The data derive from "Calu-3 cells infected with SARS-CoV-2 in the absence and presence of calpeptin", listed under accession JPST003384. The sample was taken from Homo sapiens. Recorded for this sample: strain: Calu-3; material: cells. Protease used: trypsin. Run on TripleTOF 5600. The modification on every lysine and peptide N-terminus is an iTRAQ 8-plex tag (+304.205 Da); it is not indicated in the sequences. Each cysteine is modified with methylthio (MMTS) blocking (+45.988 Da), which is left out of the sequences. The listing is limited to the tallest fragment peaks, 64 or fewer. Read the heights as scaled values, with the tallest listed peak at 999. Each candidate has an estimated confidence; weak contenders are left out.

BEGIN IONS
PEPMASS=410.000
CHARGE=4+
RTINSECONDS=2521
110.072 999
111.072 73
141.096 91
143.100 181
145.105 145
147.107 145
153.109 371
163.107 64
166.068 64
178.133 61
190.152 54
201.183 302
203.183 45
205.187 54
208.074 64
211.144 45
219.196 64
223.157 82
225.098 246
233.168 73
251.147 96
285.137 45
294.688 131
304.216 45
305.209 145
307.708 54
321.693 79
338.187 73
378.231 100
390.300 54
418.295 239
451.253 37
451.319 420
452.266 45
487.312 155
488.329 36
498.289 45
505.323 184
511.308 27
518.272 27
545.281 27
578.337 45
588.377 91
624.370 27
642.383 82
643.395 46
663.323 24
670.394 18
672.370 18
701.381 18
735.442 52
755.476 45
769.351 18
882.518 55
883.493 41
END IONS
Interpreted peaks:
| m/z | ion |
|---|---|
| 110.072 | H immonium |
| 225.098 | internal SH |
| 251.147 | internal HL |
| 294.688 | y2^2 |
| 305.209 | whole tag |
| 321.693 | b3^2 |
| 390.300 | a1 |
| 418.295 | b1 |
| 451.319 | y1 |
| 487.312 | b2-H2O |
| 505.323 | b2 |
| 545.281 | internal HLFF |
| 588.377 | y2 |
| 624.370 | b3-H2O |
| 642.383 | b3 |
| 735.442 | y3 |
| 755.476 | b4 |
| 882.518 | y4 |
Call: ISHLFFHK
Confidence: confident, 99%
Formula: C65[13C]14H121N19[15N]2O16 | Share of listed intensity explained: 53% | Backbone bonds with an ion: 7 of 7 | Protein: Ubiquitin carboxyl-terminal hydrolase 7 (USP7, Q93009) | Location: 154-161 | Precursor neutral mass: 1635.971 Da | Order not fixed by the main ion series: none